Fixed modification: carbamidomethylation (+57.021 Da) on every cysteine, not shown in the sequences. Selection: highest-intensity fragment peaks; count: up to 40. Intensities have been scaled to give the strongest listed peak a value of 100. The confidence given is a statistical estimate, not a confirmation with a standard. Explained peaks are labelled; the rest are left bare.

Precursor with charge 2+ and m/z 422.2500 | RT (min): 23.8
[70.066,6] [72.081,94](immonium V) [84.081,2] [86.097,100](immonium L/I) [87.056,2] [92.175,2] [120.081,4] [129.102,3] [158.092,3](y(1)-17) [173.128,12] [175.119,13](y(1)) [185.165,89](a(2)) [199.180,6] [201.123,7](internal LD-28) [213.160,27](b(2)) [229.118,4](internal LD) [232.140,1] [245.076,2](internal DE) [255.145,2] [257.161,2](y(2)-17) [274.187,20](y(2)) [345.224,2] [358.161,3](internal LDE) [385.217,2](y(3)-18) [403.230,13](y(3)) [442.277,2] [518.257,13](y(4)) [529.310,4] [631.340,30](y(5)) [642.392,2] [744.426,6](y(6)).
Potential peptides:
- VLLDEVR [very strong]
Formula: C37H66N10O12
Precursor error: -0.9 ppm
Intensity explained: 89%
Bonds covered: 6 of 6
From protein: Aconitate hydratase B (acnB, B6EL27)
Residues: 331-337
Residues the ladder does not order: none

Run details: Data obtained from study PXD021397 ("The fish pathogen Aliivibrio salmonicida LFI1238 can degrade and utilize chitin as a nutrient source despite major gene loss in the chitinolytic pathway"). Origin (species): Aliivibrio salmonicida LFI1238. Sample conditions: strain: LFI1238; medium: minimal medium with 1% beta-chitin as sole carbon source; time: mid-exponential phase. Enzyme: trypsin. Recorded with HCD fragmentation (instrument: Q Exactive).